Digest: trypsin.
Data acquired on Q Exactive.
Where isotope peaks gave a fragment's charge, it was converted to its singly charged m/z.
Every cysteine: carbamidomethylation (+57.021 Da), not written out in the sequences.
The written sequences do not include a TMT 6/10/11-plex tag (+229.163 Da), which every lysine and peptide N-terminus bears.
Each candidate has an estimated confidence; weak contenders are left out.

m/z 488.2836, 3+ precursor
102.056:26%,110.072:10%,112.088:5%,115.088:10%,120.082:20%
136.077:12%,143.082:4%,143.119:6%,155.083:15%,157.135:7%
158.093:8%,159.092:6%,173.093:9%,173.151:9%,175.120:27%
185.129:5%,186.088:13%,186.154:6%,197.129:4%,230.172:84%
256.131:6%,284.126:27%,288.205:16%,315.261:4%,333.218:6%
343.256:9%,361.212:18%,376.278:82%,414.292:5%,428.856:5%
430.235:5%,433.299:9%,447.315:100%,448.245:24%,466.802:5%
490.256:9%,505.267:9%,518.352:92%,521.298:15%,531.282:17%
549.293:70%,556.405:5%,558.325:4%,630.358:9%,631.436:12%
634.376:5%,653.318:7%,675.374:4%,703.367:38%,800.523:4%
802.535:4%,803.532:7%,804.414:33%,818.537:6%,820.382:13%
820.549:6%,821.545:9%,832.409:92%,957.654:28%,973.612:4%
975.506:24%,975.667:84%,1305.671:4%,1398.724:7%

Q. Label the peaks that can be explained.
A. 376.278 = y1 +K, 447.315 = y2 +A, 518.352 = y3 +A, 631.436 = y4 +I, 361.212 = b1 +M, 448.245 = b2 +S, 549.293 = b3 +T, 703.367 = b5 +PG, 832.409 = b6 +E, 430.235 = b2-H2O, 531.282 = b3-H2O, 333.218 = a1, 521.298 = a3, 675.374 = a5, 804.414 = a6, 115.088 = int. AA-CO, 143.082 = int. AA, 155.083 = int. PG, 157.135 = int. IA-CO, 185.129 = int. IA, 256.131 = int. TPG, 284.126 = int. PGE, 102.056 = Imm-E, 230.172 = intact tag

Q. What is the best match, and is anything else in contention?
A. MSTPGEIAAK 99%

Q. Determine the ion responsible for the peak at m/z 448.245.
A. m/z 448.245 is assigned as b2, that is, the first 2 residues (MS), charge 1+.